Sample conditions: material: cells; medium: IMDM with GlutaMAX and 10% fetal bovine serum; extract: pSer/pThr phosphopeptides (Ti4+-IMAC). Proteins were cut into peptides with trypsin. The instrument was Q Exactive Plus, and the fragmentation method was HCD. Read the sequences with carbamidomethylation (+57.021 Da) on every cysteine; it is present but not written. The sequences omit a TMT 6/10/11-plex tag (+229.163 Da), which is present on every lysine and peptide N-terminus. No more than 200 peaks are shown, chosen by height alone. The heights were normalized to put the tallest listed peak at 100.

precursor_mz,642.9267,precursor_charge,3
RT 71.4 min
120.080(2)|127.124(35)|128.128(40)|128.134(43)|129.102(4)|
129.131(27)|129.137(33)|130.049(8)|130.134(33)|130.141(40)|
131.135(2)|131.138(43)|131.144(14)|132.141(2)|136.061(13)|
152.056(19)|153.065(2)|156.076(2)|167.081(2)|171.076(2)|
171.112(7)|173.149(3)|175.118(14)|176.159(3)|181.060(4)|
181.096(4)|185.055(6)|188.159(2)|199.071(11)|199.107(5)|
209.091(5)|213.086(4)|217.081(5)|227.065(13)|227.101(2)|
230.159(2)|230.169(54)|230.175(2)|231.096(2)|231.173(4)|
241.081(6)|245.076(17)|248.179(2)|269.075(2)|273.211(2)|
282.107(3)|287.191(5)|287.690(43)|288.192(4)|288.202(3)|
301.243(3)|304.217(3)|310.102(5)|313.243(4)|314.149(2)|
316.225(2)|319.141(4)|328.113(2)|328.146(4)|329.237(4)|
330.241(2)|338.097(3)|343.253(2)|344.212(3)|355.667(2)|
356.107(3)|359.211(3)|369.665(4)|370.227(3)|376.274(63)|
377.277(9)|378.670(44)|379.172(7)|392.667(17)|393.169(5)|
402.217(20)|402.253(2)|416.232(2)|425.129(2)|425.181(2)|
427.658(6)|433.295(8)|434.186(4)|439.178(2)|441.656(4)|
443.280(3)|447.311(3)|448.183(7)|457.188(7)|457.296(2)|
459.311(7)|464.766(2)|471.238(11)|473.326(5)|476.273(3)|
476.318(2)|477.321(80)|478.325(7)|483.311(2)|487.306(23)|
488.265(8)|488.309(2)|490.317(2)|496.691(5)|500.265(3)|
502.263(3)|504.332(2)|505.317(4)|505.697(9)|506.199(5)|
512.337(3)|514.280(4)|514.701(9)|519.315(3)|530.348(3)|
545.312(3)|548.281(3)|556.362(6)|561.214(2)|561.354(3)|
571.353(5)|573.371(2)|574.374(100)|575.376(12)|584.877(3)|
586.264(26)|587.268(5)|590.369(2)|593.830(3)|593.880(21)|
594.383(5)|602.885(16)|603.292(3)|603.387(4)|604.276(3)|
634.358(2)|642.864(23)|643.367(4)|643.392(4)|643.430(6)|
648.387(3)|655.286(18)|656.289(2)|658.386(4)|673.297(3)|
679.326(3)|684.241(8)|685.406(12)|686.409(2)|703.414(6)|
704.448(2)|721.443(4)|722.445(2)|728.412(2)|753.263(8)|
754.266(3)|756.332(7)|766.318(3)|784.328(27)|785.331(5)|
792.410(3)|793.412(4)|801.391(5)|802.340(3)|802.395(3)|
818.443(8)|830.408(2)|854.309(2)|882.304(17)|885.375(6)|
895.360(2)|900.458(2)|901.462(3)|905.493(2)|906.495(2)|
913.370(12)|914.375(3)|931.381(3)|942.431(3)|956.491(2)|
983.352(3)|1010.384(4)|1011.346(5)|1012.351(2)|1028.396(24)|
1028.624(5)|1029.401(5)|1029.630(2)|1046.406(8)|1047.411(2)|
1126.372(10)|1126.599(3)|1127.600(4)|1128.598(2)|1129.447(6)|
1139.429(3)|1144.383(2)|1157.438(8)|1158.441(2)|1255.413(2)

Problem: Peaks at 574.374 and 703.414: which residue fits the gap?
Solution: The step is 129.040; glutamate (E) has residue mass 129.043 and matches it.

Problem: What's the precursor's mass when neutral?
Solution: By the relation M = (m/z − 1.00728) × 3, M is 1925.758 Da.

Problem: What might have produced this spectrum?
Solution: GDS[+79.9663]DS[+79.9663]EEDEPTK
ID confidence: very strong, 99%

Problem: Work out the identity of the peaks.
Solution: 127.12 (reporter ion), 128.13 (reporter ion), 128.13 (reporter ion), 129.13 (reporter ion), 129.14 (reporter ion), 130.13 (reporter ion), 130.14 (reporter ion), 131.14 (reporter ion), 131.14 (reporter ion), 131.14 (reporter ion), 132.14 (reporter ion M+1), 171.11 (int(PT-28)), 181.10 (int(PT-18)), 199.11 (int(PT)), 209.09 (int(EP-18)), 217.08 (int(ED-28)), 227.07 (int(ED-18)), 227.10 (int(EP)), 230.16 (y2-18^2), 230.17 (tag ion), 231.17 (tag ion M+1), 245.08 (int(ED)), 287.19 (b1), 287.69 (y3^2), 288.19 (y3^2 M+1), 328.15 (int(EPT)), 376.27 (y1), 377.28 (y1 M+1), 402.22 (b2), 459.31 (y2-18), 471.24 (b3-98), 477.32 (y2), 478.33 (y2 M+1), 556.36 (y3-18), 574.37 (y3), 575.38 (y3 M+1), 586.26 (b4-98), 587.27 (b4-98 M+1), 684.24 (b4), 685.41 (y4-18), 686.41 (y4-18 M+1), 703.41 (y4), 753.26 (b5-98), 754.27 (b5-98 M+1), 818.44 (y5), 882.30 (b6-98), 1011.35 (b7-98), 1012.35 (b7-98 M+1), 1126.37 (b8-98), 1255.41 (b9-98)

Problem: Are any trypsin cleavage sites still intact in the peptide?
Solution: No site was missed.

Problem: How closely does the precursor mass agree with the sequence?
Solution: The calculated m/z equals 642.9268; accordingly, the error equals -0.2 ppm.